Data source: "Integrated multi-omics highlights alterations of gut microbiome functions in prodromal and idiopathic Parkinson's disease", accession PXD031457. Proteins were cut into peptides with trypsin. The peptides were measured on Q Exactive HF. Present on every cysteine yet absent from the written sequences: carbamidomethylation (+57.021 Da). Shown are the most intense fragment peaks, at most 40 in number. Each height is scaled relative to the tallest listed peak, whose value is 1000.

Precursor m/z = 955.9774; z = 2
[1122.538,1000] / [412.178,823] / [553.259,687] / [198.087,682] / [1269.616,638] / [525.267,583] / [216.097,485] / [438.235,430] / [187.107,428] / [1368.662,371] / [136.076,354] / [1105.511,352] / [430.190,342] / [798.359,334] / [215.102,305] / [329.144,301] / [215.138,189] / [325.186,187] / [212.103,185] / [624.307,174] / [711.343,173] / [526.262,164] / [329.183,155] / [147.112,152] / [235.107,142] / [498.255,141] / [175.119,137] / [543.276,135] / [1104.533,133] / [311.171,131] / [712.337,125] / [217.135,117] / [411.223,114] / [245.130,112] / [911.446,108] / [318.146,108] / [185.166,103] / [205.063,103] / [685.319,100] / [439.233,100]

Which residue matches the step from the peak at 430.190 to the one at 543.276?
The match is leucine or isoleucine (L/I): gap 113.086, residue mass 113.084.

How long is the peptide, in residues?
Peptide length = 18 residues.

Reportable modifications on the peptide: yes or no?
Yes: deamidation on N14.

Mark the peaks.
y1 (147.112) | y4 (438.235) | y5 (553.259) | y8 (798.359) | y9 (911.446) | y11 (1122.538) | y12 (1269.616) | y13 (1368.662) | b2 (215.102) | b3 (329.144) | b4 (430.190) | b5 (543.276) | y11-H2O (1104.533) | y11-NH3 (1105.511) | b4-H2O (412.178) | b5-H2O (525.267) | a2 (187.107) | int. NT-H2O (198.087) | int. PN (212.103) | int. TL (215.138) | int. NT (216.097) | int. FP-CO (217.135) | int. AY (235.107) | int. FP (245.130) | int. NTL-H2O (311.171) | int. PNL (325.186) | int. NTL (329.183) | imm. Y (136.076) | y4 isotope (439.233) | b5-H2O isotope (526.262)

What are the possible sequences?
DVNTLVFPNLSSAN[Deamidated]GAYK
Certainty: high, 98%

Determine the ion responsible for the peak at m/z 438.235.
The annotation at m/z 438.235 is y4, which stands for the last 4 residues (GAYK), charge 1+.

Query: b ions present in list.
b2, b3, b4 and b5.